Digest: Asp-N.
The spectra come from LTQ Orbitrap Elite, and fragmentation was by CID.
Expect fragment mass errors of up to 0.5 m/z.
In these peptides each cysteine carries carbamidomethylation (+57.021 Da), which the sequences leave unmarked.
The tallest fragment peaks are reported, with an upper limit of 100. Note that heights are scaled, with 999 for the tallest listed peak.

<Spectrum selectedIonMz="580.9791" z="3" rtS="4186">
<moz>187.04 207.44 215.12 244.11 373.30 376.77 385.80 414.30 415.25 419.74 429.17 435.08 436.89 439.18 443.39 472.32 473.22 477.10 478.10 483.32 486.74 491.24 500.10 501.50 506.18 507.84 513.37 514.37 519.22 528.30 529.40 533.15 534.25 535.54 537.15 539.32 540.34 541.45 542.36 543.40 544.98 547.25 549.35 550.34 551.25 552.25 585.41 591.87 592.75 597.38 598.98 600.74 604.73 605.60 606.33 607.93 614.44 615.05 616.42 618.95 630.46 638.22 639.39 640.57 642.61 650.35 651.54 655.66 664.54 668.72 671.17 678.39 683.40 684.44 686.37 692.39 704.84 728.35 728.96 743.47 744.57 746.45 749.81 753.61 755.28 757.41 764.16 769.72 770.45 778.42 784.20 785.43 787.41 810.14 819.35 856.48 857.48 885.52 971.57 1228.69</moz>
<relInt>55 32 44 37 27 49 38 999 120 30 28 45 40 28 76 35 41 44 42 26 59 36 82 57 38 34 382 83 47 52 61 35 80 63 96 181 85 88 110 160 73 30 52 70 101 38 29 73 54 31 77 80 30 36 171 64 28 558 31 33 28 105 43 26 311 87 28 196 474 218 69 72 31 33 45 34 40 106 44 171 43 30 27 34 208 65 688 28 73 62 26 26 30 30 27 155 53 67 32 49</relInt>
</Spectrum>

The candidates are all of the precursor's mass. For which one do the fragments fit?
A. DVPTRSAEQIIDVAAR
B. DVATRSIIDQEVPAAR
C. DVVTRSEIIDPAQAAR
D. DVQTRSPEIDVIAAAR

Best fit: B
The number of matched b and y ions is 13 for A, 24 for B, 9 for C and 8 for D.

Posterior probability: 99%
Explained peaks: 215.12 = b2; 414.30 = y4; 415.25 = y4 13C; 443.39 = y8^2; 500.10 = y9^2; 513.37 = y5; 514.37 = y5 13C; 541.45 = b10-H2O^2; 543.40 = b5; 550.34 = b10^2; 615.05 = b11^2; 630.46 = b6; 642.61 = y6; 655.66 = b12-H2O^2; 664.54 = b12^2; 728.35 = y13^2; 743.47 = b7; 744.57 = b7 13C; 764.16 = y14^2; 770.45 = y7; 856.48 = b8; 857.48 = b8 13C; 885.52 = y8; 971.57 = b9; 1228.69 = b11